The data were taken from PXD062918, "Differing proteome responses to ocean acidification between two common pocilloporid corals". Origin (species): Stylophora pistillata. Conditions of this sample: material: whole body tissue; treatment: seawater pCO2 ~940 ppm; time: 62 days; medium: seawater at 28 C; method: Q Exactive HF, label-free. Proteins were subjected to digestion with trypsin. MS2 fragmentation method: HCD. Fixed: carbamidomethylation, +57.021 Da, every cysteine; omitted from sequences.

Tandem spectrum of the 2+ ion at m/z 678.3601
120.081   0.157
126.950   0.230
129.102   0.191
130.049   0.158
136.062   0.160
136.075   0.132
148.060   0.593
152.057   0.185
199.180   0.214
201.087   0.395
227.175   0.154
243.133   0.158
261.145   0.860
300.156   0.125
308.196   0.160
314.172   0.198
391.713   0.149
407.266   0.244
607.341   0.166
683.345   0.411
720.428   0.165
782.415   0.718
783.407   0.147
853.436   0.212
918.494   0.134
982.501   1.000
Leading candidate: LDM(ox)PPLVAELLE (confident, 99%)
PTMs: oxidation on M3
Precursor error: +0.2 ppm
Cleavages seen: 5 of 11
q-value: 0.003
Neutral mass: 1354.706 Da
Order not fixed by the main ion series: L1-L6, A8-E9
Peak assignments: 982.501 b9, 261.145 y2, 782.415 b7, 148.060 y1, 683.345 b6, 201.087 int AE, 407.266 int PPLV, 199.180 int LL-CO, 314.172 int AEL, 308.196 int PPL, 130.049 y1-H2O, 243.133 y2-H2O, 227.175 int LL, 918.494 b9-CH4SO, 300.156 int VAE